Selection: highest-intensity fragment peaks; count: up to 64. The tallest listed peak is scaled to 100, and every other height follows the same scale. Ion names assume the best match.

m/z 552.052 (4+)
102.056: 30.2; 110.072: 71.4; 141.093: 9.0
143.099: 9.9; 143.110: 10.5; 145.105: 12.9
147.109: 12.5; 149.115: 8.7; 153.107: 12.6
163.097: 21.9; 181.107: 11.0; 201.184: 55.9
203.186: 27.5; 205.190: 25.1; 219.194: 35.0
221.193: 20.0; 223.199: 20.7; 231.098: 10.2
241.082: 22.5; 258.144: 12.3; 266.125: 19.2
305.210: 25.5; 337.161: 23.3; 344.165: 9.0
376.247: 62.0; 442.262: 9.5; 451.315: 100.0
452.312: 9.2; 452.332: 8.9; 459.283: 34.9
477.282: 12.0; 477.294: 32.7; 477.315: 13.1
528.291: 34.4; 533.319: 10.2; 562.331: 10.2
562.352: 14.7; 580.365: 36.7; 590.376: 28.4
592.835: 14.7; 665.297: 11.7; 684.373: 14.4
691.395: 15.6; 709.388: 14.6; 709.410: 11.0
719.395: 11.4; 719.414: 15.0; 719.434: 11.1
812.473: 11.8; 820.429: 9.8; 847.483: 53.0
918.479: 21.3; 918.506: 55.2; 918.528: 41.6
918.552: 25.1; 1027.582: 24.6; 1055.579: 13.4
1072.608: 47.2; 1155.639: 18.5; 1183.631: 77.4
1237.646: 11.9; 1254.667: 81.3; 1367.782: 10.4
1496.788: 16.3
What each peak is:
y1+ +K(+304.21)	451.315
y2+ +E	580.365
y3+ +E	709.410
b1+ +(+304.21)-A	376.247
b2+ +T	477.294
b3+ +L	590.376
b4+ +E	719.414
b5+ +Q	847.483
b6+ +A	918.528
b7+ +H	1055.579
b7++	528.291
b8+ +Q	1183.631
b9+ +A	1254.667
b10+ +L	1367.782
b10++	684.373
b11+ +E	1496.788
y2-H2O+	562.352
y3-H2O+	691.395
y4-H2O+	820.429
b2-H2O+	459.283
b9-NH3+	1237.646
a7+	1027.582
a8+	1155.639
int HQ	266.125
int QAH	337.161
imm(E)	102.056
imm(H)	110.072
tag ion	305.210
Match: (+304.21)-ATLEQAHQALEEEK(+304.21) [99%]
Modifications: an iTRAQ 8-plex tag on the N-terminus and an iTRAQ 8-plex tag on K14 | Formula: C81[13C]14H157N25[15N]2O32 | Matched intensity: 59% | Backbone bonds with an ion: 13 of 13 | Measured neutral mass: 2204.179 Da | Order not fixed by the main ion series: none

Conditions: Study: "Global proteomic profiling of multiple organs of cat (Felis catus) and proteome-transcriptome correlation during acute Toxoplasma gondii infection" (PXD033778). Sample species: Felis catus. Experimental condition: time: 7 days post-infection. The protease here was trypsin. The mass spectrometer used for acquisition was TripleTOF 5600.